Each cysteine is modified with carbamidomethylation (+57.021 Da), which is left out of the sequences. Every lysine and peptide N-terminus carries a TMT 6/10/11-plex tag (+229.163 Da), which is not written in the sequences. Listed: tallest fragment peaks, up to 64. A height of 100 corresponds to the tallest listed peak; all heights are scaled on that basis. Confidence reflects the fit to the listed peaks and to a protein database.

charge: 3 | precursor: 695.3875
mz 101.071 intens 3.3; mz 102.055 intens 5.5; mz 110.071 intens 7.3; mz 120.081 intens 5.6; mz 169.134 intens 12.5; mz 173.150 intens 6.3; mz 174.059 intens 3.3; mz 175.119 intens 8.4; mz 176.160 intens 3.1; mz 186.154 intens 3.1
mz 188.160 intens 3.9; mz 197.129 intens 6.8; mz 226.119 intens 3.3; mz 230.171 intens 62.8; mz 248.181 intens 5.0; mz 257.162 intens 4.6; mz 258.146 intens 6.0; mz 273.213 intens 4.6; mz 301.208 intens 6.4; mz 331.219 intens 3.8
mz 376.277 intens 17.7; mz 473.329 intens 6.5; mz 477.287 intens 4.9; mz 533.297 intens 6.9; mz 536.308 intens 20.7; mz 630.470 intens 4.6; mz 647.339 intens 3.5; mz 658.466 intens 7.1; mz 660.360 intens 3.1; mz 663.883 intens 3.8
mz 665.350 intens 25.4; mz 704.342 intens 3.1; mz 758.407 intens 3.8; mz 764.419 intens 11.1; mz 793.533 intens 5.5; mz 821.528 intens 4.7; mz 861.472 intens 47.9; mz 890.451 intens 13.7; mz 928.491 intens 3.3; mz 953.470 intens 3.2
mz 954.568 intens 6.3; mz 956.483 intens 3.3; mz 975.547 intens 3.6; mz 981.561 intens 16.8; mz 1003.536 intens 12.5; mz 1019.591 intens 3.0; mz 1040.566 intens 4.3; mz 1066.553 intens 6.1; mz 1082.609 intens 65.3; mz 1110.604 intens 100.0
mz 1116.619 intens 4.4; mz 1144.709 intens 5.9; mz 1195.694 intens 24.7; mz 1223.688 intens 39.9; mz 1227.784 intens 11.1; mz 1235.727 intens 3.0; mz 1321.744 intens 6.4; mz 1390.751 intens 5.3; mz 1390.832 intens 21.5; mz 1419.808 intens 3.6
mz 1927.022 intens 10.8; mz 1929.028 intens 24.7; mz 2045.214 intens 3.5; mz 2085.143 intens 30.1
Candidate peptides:
#1 AKYCELPVECK - 99%
Formula: C84[13C]12H157N18[15N]3O25S2 | Precursor mass error: -0.4 ppm | Intensity explained: 64% | Observed mass: 2083.141 Da | Order not shown by the fragments: none
Explained peaks:
y(1): 376.277
y(2): 536.308
y(3): 665.350
y(4): 764.419
y(5): 861.472
b(1): 301.208
b(2): 658.466
b(3): 821.528
b(4): 981.561
b(5): 1110.604
b(6): 1223.688
b(8): 1419.808
y(3)-H2O: 647.339
a(1): 273.213
a(2): 630.470
a(3): 793.533
a(5): 1082.609
a(6): 1195.694
int PV-CO: 169.134
int PV: 197.129
immonium E: 102.055
intact tag: 230.171

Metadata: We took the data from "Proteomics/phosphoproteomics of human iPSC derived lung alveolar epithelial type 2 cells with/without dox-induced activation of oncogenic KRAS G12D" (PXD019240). The sample was sourced from Homo sapiens. Experimental condition: strain: iPSC line with NKX2-1 GFP and SFTPC tdTomato reporters; material: iPSC-derived alveolar epithelial type 2 cells; genotype: doxycycline-inducible KRAS G12D in AAVS1; extract: whole proteome; tmt mix: doxycycline vs vehicle. Enzyme: trypsin. Mass spectrometer used: Q Exactive HF-X. Processing: isotope clusters collapsed and converted to charge 1; other peaks left as measured.